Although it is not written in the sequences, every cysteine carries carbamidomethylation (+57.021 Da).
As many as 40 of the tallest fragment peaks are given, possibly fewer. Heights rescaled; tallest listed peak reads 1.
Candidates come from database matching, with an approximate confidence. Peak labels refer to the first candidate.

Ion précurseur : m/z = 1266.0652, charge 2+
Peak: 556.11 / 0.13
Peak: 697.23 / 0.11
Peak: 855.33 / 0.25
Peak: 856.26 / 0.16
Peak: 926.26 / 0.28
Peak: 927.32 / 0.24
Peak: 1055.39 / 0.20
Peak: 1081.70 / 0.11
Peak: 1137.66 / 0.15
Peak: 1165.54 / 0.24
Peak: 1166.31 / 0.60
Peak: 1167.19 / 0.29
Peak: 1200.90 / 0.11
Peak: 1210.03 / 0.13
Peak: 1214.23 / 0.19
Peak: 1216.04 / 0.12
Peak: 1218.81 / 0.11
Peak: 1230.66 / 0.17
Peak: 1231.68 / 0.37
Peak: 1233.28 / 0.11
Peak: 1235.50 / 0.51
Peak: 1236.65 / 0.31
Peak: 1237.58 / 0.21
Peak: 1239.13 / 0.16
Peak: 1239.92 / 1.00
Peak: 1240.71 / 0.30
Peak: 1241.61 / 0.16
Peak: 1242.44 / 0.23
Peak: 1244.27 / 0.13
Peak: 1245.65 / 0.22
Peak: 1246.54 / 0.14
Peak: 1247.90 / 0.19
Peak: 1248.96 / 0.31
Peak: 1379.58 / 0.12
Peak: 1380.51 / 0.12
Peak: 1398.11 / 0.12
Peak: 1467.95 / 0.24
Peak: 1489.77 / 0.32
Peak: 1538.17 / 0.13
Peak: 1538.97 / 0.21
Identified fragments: 556.11 is y4, 855.33 is y7, 856.26 is y7 isotope, 926.26 is y8, 1055.39 is y9, 1137.66 is y20++, 1230.66 is y21++, 1379.58 is y12, 1380.51 is y12 isotope
Proposed peptides:
1. AWGSEMNCDTNPLEAGLEYFVK 90%
Mods: only the fixed ones
Theoretical neutral mass: 2530.1145 Da
Explained intensity: 17%
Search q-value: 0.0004
Measured neutral mass: 2530.116 Da
Order not shown by the fragments: G3-T10, N11-L13, G16-E18, Y19-K22

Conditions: Sample details: material: liver. The digesting enzyme was trypsin. The data were collected using CID fragmentation. Fragment masses are of low resolution, good to about 0.5 m/z.